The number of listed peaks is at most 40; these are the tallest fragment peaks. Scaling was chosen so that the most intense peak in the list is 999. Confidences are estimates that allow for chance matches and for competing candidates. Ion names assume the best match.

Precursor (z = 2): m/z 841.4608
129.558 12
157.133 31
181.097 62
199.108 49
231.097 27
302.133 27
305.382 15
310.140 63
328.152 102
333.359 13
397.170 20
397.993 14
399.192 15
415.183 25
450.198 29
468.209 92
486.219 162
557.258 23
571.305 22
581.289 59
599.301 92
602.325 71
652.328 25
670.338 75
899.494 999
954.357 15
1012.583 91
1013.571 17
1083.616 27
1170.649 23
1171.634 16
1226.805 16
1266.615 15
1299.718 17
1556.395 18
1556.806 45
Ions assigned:
y9: 899.49
internal PTESA: 486.22
internal PTE: 328.15
b6: 599.30
y10: 1012.58
b7: 670.34
y6: 602.33
internal PTE-H2O: 310.14
internal PT-H2O: 181.10
b6-H2O: 581.29
internal PT: 199.11
a2: 157.13
internal TE: 231.10
y11: 1083.62
b7-H2O: 652.33
internal PTES: 415.18
y12: 1170.65
a6: 571.31
Candidate peptides: {"AIPTESAIPSLPSAATR": "probable"}
PTMs: none; Share of listed intensity explained: 83%; Bond coverage: 5 of 16

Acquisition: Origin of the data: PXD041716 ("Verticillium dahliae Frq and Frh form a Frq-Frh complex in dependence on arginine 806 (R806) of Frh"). The origin of the sample is Verticillium dahliae JR2. Experimental condition: strain: JR2; material: mycelium; medium: simulated xylem medium; time: 2 days; extract: GFP pull-down eluate. Digestion of the proteins employed trypsin. For these measurements the instrument was Q Exactive HF. Fragment peaks have been charge-reduced to 1+ wherever their charge could be determined.